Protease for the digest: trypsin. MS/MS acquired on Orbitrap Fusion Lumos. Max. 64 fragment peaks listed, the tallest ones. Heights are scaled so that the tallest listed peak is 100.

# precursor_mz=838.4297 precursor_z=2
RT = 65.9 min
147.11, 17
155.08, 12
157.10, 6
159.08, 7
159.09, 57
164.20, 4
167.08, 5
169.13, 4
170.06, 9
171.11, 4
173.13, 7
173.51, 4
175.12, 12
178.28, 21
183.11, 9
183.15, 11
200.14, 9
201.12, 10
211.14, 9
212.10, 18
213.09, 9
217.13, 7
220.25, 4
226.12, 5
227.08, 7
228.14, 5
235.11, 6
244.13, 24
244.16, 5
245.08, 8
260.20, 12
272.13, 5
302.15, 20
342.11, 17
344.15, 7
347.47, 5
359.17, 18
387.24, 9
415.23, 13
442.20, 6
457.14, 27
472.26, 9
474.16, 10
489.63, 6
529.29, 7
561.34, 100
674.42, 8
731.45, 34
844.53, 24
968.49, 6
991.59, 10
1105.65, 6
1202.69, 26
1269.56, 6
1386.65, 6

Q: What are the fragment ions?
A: 147.11 y1; 260.20 y2; 561.34 y5; 674.42 y6; 731.45 y7; 844.53 y8; 991.59 y9; 1105.65 y10; 1202.69 y11; 474.16 b4; 155.08 internal PG; 171.11 internal LG; 183.15 internal LP-CO; 211.14 internal LP; 212.10 internal PN; 213.09 internal DP; 302.15 internal PGF; 359.17 internal PNF; 415.23 internal LPGF; 472.26 internal PNFL; 159.09 immonium W

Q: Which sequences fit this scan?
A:
  WGDDPNFLGLPGFIK (confident, 99%)

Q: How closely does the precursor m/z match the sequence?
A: m/z calculated: 838.4276. Resulting error: +2.5 ppm.

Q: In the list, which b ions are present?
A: b4.